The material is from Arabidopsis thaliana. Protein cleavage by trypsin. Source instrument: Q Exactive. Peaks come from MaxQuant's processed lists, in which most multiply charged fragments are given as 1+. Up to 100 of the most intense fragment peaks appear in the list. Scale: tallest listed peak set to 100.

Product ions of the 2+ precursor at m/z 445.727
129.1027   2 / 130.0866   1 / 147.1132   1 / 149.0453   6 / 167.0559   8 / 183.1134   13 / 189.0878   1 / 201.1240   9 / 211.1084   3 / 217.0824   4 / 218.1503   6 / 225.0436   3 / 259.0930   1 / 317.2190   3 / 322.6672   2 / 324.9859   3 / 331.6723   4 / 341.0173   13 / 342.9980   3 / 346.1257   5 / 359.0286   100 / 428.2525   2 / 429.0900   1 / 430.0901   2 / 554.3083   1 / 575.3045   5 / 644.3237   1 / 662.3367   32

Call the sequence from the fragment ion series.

From precursor m/z 445.727 and charge 2+, the neutral mass comes to 889.439 Da.

Series: y; read from: C-terminus; start: water plus a proton (19.018):
y1 147.1132: +128.0954 = K
y2 218.1503: +71.0371 = A
y3 317.2190: +99.0687 = V
y5 575.3045: +258.0855 = tentatively E + E
y6 662.3367: +87.0322 = S
How far from the last y ion to MH+? 228.11 = possibly D + L/I, or E + V, or M + P

Putting the steps together: [228.11 Da]S[258.0855 Da]VAK. This is not a full sequence.

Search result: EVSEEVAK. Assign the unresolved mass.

228.11: EV, 228.111 by calculation
258.0855: EE, 258.085 by calculation
Peptide mass: 889.439 Da (calculated).

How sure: 99%
Assigned peaks: 147.1132 (y1), 218.1503 (y2), 317.2190 (y3), 575.3045 (y5), 662.3367 (y6), 331.6723 (y6^2+), 129.1027 (y1-H2O), 130.0866 (y1-NH3), 428.2525 (y4-H2O), 644.3237 (y6-H2O), 322.6672 (y6-H2O^2+), 211.1084 (b2-H2O), 201.1240 (a2), 346.1257 (SEE internal)